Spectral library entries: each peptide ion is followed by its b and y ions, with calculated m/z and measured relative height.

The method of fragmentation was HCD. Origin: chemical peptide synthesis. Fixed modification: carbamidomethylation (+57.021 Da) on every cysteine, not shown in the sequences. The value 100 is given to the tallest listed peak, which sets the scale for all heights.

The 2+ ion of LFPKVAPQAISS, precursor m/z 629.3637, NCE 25
106.050	8	y1
193.082	27	y2
261.160	41	b2
306.166	10	y3
441.266	19	b8^2
476.784	89	b9^2
499.287	47	y10^2
533.326	25	b10^2
576.842	24	b11^2
585.376	9	b5
602.314	23	y6
656.413	26	b6
881.524	9	b8
952.561	100	b9
997.568	54	y10
1065.646	22	b10

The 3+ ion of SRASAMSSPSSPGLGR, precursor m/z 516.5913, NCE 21
232.140	2	y2
250.153	12	y5^2
293.669	4	y6^2
302.647	3	b6^2
345.224	1	y3
346.163	3	b7^2
385.711	100	y8^2
389.679	8	b8^2
402.246	2	y4
429.227	13	y9^2
438.206	3	b9^2
473.247	5	b5
481.722	4	b10^2
499.299	35	y5
525.238	4	b11^2
586.331	12	y6
604.287	12	b6
673.363	14	y7
691.319	15	b7
770.416	48	y8
778.351	61	b8
857.448	3	y9
944.480	3	y10
962.436	3	b10
1049.468	4	b11

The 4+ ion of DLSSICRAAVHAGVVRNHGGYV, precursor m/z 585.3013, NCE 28
118.086	5	y1
229.118	14	b2
281.150	1	y2
316.150	2	b3
338.171	1	y3
422.555	1	y12^3
487.740	1	b9^2
529.281	1	y10^2
532.251	1	y5
554.969	1	y16^3
564.799	3	y11^2
564.970	1	b16^3
605.803	2	b11^2
608.313	5	y17^3
633.329	5	y12^2
641.322	1	b12^2
646.008	4	y18^3
648.671	1	b18^3
667.678	1	b19^3
675.018	19	y19^3
682.863	2	y13^2
686.685	7	b20^3
704.029	100	y20^3
718.381	1	y14^2
719.367	1	b14^2
741.040	6	b21^3
753.900	1	y15^2
802.395	1	y7
901.464	1	y8
1057.554	2	y10
1128.591	1	y11

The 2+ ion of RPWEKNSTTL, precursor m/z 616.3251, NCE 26
233.150	78	y2
254.161	33	b2
334.197	14	y3
440.240	25	b3
449.730	19	b7^2
500.254	84	b8^2
550.778	100	b9^2
569.283	48	b4
697.378	47	b5
811.421	32	b6
898.453	35	b7
978.489	14	y8
999.501	60	b8
1075.542	31	y9

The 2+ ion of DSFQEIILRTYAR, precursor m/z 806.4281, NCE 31
175.119	18	y1
203.066	2	b2
246.156	2	y2
350.135	2	b3
409.219	2	y3
446.772	3	y7^2
478.193	3	b4
503.314	14	y8^2
510.267	6	y4
567.835	2	y9^2
607.236	9	b5
631.864	4	y10^2
666.368	1	y5
705.399	4	y11^2
720.320	4	b6
748.915	100	y12^2
779.452	1	y6
892.536	2	y7
1005.620	2	y8
1102.589	2	b9
1134.663	1	y9
1203.637	1	b10
1366.700	2	b11
1437.737	7	b12

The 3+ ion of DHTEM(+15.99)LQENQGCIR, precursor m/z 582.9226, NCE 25
175.119	15	y1
253.093	13	b2
288.203	8	y2
315.613	26	b5^2
317.160	2	y5^2
354.141	6	b3
372.155	21	b6^2
374.182	9	y6^2
436.184	20	b7^2
448.234	10	y3
483.183	13	b4
500.706	13	b8^2
502.733	2	y8^2
505.255	87	y4
557.727	10	b9^2
621.756	21	b10^2
630.219	100	b5
633.314	44	y5
650.267	3	b11^2
743.303	65	b6
747.357	64	y6
871.361	29	b7
876.399	67	y7
1000.404	19	b8
1004.458	8	y8
1114.447	4	b9

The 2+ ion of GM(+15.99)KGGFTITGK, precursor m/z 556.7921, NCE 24
147.113	7	y1
204.134	24	y2
205.064	27	b2
305.182	31	y3
333.159	11	b3
390.181	2	b4
418.266	5	y4
447.202	3	b5
454.764	57	y9^2
519.314	6	y5
528.281	13	y10^2
594.270	7	b6
666.382	2	y6
695.318	2	b7
723.404	12	y7
780.425	100	y8
808.402	12	b8
908.520	46	y9
966.471	8	b10

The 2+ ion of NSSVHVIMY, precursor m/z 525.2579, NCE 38
182.081	99	y1
202.082	21	b2
263.124	6	b5^2
289.114	3	b3
312.659	6	b6^2
313.122	25	y2
388.183	3	b4
525.242	100	b5
624.310	92	b6
662.333	3	y5
737.394	29	b7
868.435	2	b8

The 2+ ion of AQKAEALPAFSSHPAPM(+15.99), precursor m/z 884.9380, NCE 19
263.106	28	y2
399.235	14	b4
431.196	13	y4
528.278	20	b5
599.315	10	b6
712.399	73	b7
742.319	10	y7
753.889	10	b15^2
785.390	23	y15^2
880.489	8	b9
1057.477	100	y10
1170.561	13	y11
1241.598	10	y12
1506.770	15	b15

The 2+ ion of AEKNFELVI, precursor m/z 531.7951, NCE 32
132.102	61	y1
201.087	10	b2
231.170	45	y2
329.182	5	b3
360.172	17	b6^2
416.714	7	b7^2
443.225	11	b4
590.293	11	b5
719.336	67	b6
832.420	100	b7
862.503	5	y7
931.488	17	b8

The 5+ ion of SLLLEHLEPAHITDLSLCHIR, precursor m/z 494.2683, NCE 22
175.119	3	y1
201.123	100	b2
213.135	2	y3^2
288.203	2	y2
293.150	6	y4^2
314.207	11	b3
349.692	4	y5^2
393.208	2	y6^2
409.889	2	y10^3
425.262	13	y3
427.292	2	b4
449.750	12	y7^2
455.575	11	y11^3
479.254	6	y12^3
507.263	7	y8^2
511.605	15	y13^3
523.947	3	b14^3
554.619	4	y14^3
557.787	25	y9^2
585.293	17	y4
592.314	9	y15^3
614.329	17	y10^2
620.838	3	b11^2
628.347	2	b17^3
638.000	15	y16^3
681.014	15	y17^3
681.691	10	b18^3
682.859	4	y11^2
698.377	6	y5
718.709	2	y18^3
766.904	2	y13^2
785.409	8	y6
785.417	8	b14^2

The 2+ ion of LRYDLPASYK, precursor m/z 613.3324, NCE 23
147.113	65	y1
270.192	10	b2
310.176	61	y2
379.713	8	b6^2
397.208	41	y3
415.232	5	b7^2
433.256	3	b3
458.748	22	b8^2
468.245	7	y4
540.280	3	b9^2
548.283	100	b4
556.790	6	y9^2
565.298	45	y5
661.367	61	b5
678.382	78	y6
758.420	3	b6
793.409	4	y7
829.457	47	b7
916.489	77	b8
956.472	23	y8
1079.552	81	b9

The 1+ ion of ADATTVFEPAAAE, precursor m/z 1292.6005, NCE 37
148.060	50	y1
187.071	76	b2
219.098	54	y2
258.108	81	b3
290.135	26	y3
359.156	36	b4
361.172	16	y4
458.225	100	y5
460.204	16	b5
559.272	10	b6

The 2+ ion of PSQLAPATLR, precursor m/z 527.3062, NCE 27
175.119	4	y1
185.092	14	b2
279.174	7	y5^2
288.203	3	y2
313.151	32	b3
314.692	2	y6^2
371.235	1	y7^2
389.251	2	y3
426.235	24	b4
435.264	6	y8^2
460.288	2	y4
478.780	3	y9^2
497.272	23	b5
557.341	100	y5
594.325	1	b6
628.378	67	y6
665.362	1	b7
741.462	47	y7
869.520	23	y8
879.493	1	b9
956.552	29	y9